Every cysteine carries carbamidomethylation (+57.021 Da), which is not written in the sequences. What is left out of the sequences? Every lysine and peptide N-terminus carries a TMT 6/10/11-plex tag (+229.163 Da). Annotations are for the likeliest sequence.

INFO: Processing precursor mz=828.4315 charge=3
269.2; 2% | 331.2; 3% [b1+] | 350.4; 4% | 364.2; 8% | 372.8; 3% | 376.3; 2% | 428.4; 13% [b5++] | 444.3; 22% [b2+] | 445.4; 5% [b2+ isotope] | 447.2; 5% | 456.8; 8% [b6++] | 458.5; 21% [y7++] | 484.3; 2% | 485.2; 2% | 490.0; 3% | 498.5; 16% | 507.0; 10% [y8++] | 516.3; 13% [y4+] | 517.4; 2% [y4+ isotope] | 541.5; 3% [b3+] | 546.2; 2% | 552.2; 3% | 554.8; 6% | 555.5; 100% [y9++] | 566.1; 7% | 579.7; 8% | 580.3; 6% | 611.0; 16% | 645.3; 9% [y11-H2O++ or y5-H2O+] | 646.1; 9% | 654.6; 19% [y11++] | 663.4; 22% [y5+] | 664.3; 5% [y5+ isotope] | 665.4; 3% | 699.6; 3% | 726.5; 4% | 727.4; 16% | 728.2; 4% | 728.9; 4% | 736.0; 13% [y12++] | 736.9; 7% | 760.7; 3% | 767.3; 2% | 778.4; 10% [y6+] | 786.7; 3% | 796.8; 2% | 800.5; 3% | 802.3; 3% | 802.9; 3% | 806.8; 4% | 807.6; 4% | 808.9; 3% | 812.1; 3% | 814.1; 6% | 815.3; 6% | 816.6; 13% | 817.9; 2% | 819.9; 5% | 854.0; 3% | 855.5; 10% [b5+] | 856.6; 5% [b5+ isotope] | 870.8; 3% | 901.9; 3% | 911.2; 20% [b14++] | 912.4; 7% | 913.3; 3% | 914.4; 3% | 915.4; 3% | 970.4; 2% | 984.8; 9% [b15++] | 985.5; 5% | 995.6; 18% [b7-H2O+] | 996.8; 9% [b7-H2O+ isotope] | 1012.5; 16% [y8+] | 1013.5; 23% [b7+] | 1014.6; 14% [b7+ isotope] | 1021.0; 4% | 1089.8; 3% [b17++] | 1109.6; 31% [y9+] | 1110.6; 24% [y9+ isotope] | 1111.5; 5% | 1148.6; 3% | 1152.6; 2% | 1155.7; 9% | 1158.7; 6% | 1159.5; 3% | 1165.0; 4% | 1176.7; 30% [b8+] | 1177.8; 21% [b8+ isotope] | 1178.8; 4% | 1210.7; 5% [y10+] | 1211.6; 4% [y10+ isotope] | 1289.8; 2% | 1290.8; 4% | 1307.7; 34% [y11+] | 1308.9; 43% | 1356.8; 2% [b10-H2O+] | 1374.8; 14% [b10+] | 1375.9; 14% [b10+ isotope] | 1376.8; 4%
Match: TLPWQGTYPTPPHDFPLMR
Est. probability: 99%
PTMs: only the fixed ones; Calculated mass: 2482.2670 Da; Backbone bonds with an ion: 15 of 18; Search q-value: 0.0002; Protein match: Dynein heavy chain 1 (PAPYR_1981, A0ABQ8UXC6); Protein positions: 426-444; Protein's organism: Paratrimastix pyriformis; Observed mass: 2482.273 Da; Order not shown by the fragments: W4-Q5, P16-L17, M18-R19

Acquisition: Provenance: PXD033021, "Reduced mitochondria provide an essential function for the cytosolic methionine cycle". Origin (species): Paratrimastix pyriformis. Sample details: material: cells; tmt channels: differential centrifugation subcellular fractions (LOPIT). Enzymatic digestion was performed using trypsin. Instrument: Orbitrap Fusion; fragmentation: CID. Fragment m/z values are accurate only to about 0.5.